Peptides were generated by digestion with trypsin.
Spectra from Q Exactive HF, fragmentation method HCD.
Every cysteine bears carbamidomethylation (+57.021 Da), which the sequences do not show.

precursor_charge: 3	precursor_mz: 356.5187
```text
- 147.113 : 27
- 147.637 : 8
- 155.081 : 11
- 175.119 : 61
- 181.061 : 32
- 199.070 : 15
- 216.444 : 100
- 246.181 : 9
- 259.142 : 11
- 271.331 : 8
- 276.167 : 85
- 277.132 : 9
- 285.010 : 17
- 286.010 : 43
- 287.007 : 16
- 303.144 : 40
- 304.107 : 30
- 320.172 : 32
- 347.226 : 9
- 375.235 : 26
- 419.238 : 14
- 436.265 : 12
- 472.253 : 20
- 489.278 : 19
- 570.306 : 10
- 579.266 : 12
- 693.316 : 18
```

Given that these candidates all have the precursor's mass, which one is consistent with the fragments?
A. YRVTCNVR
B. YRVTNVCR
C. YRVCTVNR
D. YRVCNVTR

Answer: D
For the b and y ions, the match counts are 3 for A, 3 for B, 5 for C and 8 for D.

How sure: 99%
Assignments: [(175.119, "y1"), (259.142, "y2-NH3"), (276.167, "y2"), (303.144, "b2-NH3"), (320.172, "b2"), (375.235, "y3"), (419.238, "b3"), (472.253, "y4-NH3"), (489.278, "y4"), (579.266, "b4"), (693.316, "b5")]